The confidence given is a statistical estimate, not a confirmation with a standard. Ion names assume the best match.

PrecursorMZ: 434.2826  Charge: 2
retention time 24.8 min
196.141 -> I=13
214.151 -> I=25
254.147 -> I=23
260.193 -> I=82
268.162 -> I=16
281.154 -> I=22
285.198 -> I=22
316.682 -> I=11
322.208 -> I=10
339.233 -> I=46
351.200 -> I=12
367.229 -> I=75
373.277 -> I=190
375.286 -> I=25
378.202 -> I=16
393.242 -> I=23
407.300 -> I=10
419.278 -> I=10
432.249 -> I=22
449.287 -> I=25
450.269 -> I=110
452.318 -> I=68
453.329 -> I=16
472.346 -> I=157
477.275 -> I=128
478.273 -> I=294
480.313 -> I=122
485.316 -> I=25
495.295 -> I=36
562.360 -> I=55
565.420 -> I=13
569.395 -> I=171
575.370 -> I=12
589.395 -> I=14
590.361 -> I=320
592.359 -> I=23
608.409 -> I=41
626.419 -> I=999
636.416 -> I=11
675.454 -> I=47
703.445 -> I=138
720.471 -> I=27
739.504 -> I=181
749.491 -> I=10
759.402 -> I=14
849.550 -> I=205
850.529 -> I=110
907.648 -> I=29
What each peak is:
214.151 → a2
254.147 → GPV internal
260.193 → y2
268.162 → IGP internal
281.154 → b3-H2O
285.198 → y5++
367.229 → IGPV internal
373.277 → y3
472.346 → y4
477.275 → b5-H2O
478.273 → b5-NH3
495.295 → b5
569.395 → y5
590.361 → b6-H2O
626.419 → y6
703.445 → b7-H2O
739.504 → y7
Possible identities:
1) QIGPVLLK [99%]
PTMs: none
Formula: C41H74N10O10
Mass error: -9.5 ppm
Intensity explained: 71%
Backbone bonds with an ion: 6 of 7
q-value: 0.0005
Observed mass: 866.551 Da

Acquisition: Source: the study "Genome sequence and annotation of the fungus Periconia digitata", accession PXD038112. Sample source (organism): Periconia digitata. The sample: strain: Y3 (CNCM I-4278); material: mycelium. The peptides come from proteins digested with trypsin. Mass spectrometer used: timsTOF Pro.